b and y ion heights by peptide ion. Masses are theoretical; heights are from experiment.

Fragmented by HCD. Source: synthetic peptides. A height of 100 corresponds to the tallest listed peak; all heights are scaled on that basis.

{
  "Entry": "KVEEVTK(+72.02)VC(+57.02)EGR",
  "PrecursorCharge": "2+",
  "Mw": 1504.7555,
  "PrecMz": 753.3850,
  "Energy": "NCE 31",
  "peaks": {"175.12": [46, "y1"], "228.17": [100, "b2"], "232.14": [80, "y2"], "357.21": [69, "b3"], "361.18": [28, "y3"], "410.70": [4, "y6²⁺"], "486.26": [37, "b4"], "585.32": [83, "b5"], "639.80": [1, "y10²⁺"], "686.37": [12, "b6"], "886.49": [21, "b7"], "985.56": [28, "b8"], "1331.65": [17, "b11"]}
}

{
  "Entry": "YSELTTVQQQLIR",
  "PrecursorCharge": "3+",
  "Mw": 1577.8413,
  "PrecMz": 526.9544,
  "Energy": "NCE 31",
  "peaks": {"175.12": [100, "y1"], "251.10": [21, "b2"], "288.20": [52, "y2"], "380.15": [16, "b3"], "393.24": [8, "y6²⁺"], "401.29": [59, "y3"], "442.77": [1, "y7²⁺"], "493.23": [22, "b4"], "493.29": [5, "y8²⁺"], "529.35": [61, "y4"], "594.28": [3, "b5"], "657.40": [54, "y5"], "664.88": [1, "y11²⁺"], "695.32": [7, "b6"], "785.46": [90, "y6"], "794.39": [3, "b7"], "884.53": [7, "y7"], "922.45": [15, "b8"], "985.58": [5, "y8"], "1086.63": [7, "y9"]}
}

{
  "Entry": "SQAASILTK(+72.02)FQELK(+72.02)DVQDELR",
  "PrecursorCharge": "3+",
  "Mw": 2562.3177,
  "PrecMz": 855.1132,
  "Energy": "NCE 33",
  "peaks": {"175.12": [18, "y1"], "216.10": [46, "b2"], "287.14": [32, "b3"], "288.20": [19, "y2"], "358.17": [11, "b4"], "417.25": [20, "y3"], "445.20": [7, "b5"], "532.27": [22, "y4"], "537.77": [6, "y8²⁺"], "558.29": [7, "b6"], "594.32": [2, "y9²⁺"], "660.33": [38, "y5"], "671.37": [4, "b7"], "759.40": [40, "y6"], "772.42": [4, "b8"], "874.43": [100, "y7"], "952.50": [2, "b16²⁺"], "972.54": [3, "b9"], "1074.54": [83, "y8"], "1119.60": [3, "b10"], "1187.63": [48, "y9"], "1247.66": [2, "b11"], "1316.67": [34, "y10"], "1376.71": [3, "b12"], "1444.73": [20, "y11"], "1489.79": [1, "b13"], "1591.80": [22, "y12"], "1791.91": [4, "y13"], "1892.96": [3, "y14"]}
}

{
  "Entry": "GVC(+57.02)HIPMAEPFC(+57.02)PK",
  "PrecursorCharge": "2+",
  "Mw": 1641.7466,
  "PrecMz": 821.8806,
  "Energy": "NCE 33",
  "peaks": {"147.11": [6, "y1"], "157.10": [2, "b2"], "244.17": [14, "y2"], "317.13": [7, "b3"], "404.20": [15, "y3"], "454.19": [48, "b4"], "567.27": [38, "b5"], "648.32": [42, "y5"], "777.36": [3, "y6"], "795.36": [1, "b7"], "848.40": [5, "y7"], "979.44": [4, "y8"], "995.44": [7, "b9"], "1076.49": [100, "y9"], "1189.57": [10, "y10"], "1239.56": [2, "b11"], "1326.63": [2, "y11"], "1399.60": [2, "b12"]}
}

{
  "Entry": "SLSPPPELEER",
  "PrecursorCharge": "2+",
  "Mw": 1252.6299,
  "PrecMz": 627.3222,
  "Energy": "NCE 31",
  "peaks": {"175.12": [98, "y1"], "201.12": [51, "b2"], "288.16": [11, "b3"], "304.16": [12, "y2"], "386.70": [13, "y6²⁺"], "433.20": [7, "y3"], "435.22": [56, "y7²⁺"], "482.26": [3, "b5"], "483.75": [100, "y8²⁺"], "527.26": [6, "y9²⁺"], "546.29": [13, "y4"], "579.31": [15, "b6"], "772.38": [29, "y6"], "821.44": [2, "b8"], "869.44": [58, "y7"], "950.48": [1, "b9"], "966.49": [29, "y8"], "1053.52": [12, "y9"]}
}

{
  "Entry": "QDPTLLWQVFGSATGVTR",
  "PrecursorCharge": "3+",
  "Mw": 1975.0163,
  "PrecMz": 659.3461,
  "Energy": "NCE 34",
  "peaks": {"175.12": [21, "y1"], "244.09": [33, "b2"], "341.15": [3, "b3"], "375.24": [1, "y3"], "432.26": [2, "y4"], "748.39": [2, "y8"], "818.45": [100, "y15²⁺"], "866.97": [94, "y16²⁺"], "1635.89": [7, "y15"]}
}

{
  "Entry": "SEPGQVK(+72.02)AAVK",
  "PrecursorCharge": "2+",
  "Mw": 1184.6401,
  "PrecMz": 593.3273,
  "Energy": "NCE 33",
  "peaks": {"147.11": [11, "y1"], "217.08": [12, "b2"], "246.18": [5, "y2"], "317.22": [4, "y3"], "388.26": [8, "y4"], "408.25": [1, "y7²⁺"], "485.29": [100, "y9²⁺"], "588.37": [15, "y5"], "687.44": [16, "y6"], "815.50": [9, "y7"], "872.52": [31, "y8"], "969.57": [33, "y9"]}
}

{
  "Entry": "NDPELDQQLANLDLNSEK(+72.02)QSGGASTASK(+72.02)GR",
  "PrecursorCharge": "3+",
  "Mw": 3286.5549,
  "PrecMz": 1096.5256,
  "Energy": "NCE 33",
  "peaks": {"175.12": [52, "y1"], "230.08": [7, "b2"], "232.14": [29, "y2"], "432.26": [14, "y3"], "456.17": [16, "b4"], "519.29": [32, "y4"], "569.26": [14, "b5"], "590.33": [21, "y5"], "684.28": [8, "b6"], "691.37": [18, "y6"], "778.41": [39, "y7"], "849.44": [16, "y8"], "906.46": [20, "y9"], "940.40": [15, "b8"], "963.49": [97, "y10"], "1050.52": [100, "y11"], "1053.48": [19, "b9"], "1178.58": [45, "y12"], "1378.69": [17, "y13"], "1507.73": [8, "y14"]}
}

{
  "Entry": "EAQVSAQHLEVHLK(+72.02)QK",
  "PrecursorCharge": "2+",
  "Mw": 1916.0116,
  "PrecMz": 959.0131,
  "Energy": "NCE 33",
  "peaks": {"147.11": [82, "y1"], "201.09": [12, "b2"], "275.17": [100, "y2"], "329.15": [42, "b3"], "428.21": [16, "b4"], "515.25": [28, "b5"], "586.28": [34, "b6"], "714.34": [12, "b7"]}
}

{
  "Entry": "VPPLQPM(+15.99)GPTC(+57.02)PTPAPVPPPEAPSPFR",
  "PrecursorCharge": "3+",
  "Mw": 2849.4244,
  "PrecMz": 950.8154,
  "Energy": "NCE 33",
  "peaks": {"175.12": [14, "y1"], "197.13": [11, "b2"], "294.18": [6, "b3"], "402.21": [2, "y7²⁺"], "450.73": [4, "y8²⁺"], "499.26": [45, "y9²⁺"], "535.32": [28, "b5"], "547.79": [72, "y10²⁺"], "603.32": [9, "y5"], "674.36": [11, "y6"], "779.41": [6, "b7"], "780.41": [3, "y15²⁺"], "803.40": [3, "y7"], "836.43": [6, "b8"], "900.46": [21, "y8"], "997.51": [14, "y9"], "1034.53": [4, "b10"], "1094.56": [100, "y10"], "1222.59": [4, "y23²⁺"], "1290.68": [43, "y12"], "1361.72": [5, "y13"], "1376.19": [3, "y26²⁺"], "1458.77": [20, "y14"]}
}